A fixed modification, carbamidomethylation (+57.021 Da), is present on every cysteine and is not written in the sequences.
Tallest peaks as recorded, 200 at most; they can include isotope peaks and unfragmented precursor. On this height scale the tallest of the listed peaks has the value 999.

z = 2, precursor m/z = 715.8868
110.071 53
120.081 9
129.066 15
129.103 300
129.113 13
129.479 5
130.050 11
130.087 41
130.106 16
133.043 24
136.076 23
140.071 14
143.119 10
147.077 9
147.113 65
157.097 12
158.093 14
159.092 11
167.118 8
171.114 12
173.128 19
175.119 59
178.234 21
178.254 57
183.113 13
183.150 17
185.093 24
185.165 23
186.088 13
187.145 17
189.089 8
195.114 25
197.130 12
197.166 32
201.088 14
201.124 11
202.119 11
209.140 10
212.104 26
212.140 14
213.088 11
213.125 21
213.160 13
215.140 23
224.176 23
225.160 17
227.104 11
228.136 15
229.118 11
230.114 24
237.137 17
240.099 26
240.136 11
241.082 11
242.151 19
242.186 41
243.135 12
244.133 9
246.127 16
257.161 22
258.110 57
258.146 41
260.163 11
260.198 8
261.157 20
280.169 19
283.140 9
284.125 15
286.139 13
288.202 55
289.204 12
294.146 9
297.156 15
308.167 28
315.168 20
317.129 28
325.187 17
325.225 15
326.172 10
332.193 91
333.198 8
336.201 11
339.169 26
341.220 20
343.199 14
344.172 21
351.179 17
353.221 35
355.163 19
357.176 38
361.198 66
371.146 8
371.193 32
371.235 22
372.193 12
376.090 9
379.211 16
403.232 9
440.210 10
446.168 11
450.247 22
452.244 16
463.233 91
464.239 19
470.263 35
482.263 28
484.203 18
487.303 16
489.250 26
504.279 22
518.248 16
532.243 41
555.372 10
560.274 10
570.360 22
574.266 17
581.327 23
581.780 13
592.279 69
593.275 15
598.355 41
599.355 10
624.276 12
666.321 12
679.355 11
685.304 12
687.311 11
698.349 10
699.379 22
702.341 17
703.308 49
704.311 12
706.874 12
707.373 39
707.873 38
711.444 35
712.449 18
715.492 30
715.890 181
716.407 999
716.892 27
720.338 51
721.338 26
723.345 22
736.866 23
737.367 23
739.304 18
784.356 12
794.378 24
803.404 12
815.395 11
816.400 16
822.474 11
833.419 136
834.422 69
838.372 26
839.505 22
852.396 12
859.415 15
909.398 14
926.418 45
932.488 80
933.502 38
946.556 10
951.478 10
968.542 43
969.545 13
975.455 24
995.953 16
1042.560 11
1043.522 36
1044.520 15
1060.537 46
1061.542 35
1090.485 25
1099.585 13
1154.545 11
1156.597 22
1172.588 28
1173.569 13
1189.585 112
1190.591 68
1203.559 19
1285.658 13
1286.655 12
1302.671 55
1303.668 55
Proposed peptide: KLEQVLQEMGQK
Estimated confidence: very high, 99%
Other candidates: none in contention
Precursor mass error: -0.6 ppm | Share of listed intensity explained: 48% | Backbone bonds with an ion: 11 of 11 | Neutral mass: 1429.759 Da | Residues the ladder does not order: none
Peak labels:
129.10  y1-H2O
715.89  precursor 2+
833.42  y7
1189.59  y10
332.19  y3
463.23  y4
932.49  y8
592.28  y5
834.42  y7 M+1
1190.59  y10 M+1
147.11  y1
258.11  internal EQ
1303.67  y11 M+1
1302.67  y11
720.34  y6
703.31  y6-NH3
1060.54  y9
968.54  b8
598.36  b5
130.09  y1-NH3
258.15  y2-NH3
242.19  b2
707.37  precursor-NH3 2+
707.87  precursor-NH3 2+ M+1
357.18  internal EQV
1043.52  y9-NH3
711.44  b6
470.26  internal LEQV
1061.54  y9 M+1
353.22  b3-H2O
371.19  internal LEQ
317.13  internal MGQ
482.26  b4-NH3
339.17  internal EQV-H2O
240.10  internal EQ-H2O
721.34  y6 M+1
230.11  internal EQ-CO
581.33  b5-NH3
185.17  internal VL-CO
215.14  internal LE-CO
224.18  b2-H2O
570.36  a5
839.51  b7
1156.60  b10
257.16  y2-H2O
371.24  b3
341.22  internal QVL
315.17  y3-NH3
242.15  internal LQ
464.24  y4 M+1
712.45  b6 M+1
225.16  b2-NH3
574.27  y5-H2O
816.40  y7-NH3
1044.52  y9-NH3 M+1
228.14  internal QV
158.09  internal GQ-CO
186.09  internal GQ
1099.59  b9
969.55  b8 M+1
213.16  internal VL
1285.66  y11-NH3
372.19  internal LEQ M+1
1286.66  y11-NH3 M+1
243.14  internal LE
704.31  y6-NH3 M+1
706.87  precursor-H2O 2+
822.47  b7-NH3
446.17  internal QEMG
815.40  y7-H2O
599.36  b5 M+1
333.20  y3 M+1

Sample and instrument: Sample species: Moorella thermoacetica ATCC 39073. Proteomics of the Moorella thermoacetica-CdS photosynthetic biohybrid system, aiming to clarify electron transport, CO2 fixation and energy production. Proteolytic enzyme: trypsin. The spectra come from Orbitrap Fusion Lumos, and fragmentation was by HCD.